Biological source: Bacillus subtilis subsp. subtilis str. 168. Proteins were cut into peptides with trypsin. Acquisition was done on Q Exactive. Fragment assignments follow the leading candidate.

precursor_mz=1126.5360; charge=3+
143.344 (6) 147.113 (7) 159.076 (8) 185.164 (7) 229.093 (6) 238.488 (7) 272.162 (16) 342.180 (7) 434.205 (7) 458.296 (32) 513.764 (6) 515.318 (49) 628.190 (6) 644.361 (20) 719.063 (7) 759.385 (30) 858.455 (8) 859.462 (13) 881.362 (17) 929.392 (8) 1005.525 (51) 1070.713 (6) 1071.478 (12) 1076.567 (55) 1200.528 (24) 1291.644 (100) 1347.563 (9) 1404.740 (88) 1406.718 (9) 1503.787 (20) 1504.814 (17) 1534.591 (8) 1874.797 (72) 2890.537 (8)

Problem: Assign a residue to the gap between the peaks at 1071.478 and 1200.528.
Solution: The separation is 129.050, consistent with glutamate (E) at residue mass 129.043.

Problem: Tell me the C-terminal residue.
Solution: K = lysine.

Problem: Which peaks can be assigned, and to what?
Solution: y12 (1291.644), y13 (1404.740), b17 (1874.797), y10 (1076.567), y9 (1005.525), y5 (515.318), y4 (458.296), y7 (759.385), b11 (1200.528), y6 (644.361), b16^2+ (881.362), b3 (272.162), b10 (1071.478), b12 (1347.563), y8 (858.455), b2 (159.076), b17-NH3^2+ (929.392), internal-NNL (342.180), y1 (147.113), internal-SQAF (434.205), internal-NN (229.093)

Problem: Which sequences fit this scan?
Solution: SAIANAEHNYEM[Oxidation]DANNLVISQAFVDEGPTLK (0.99)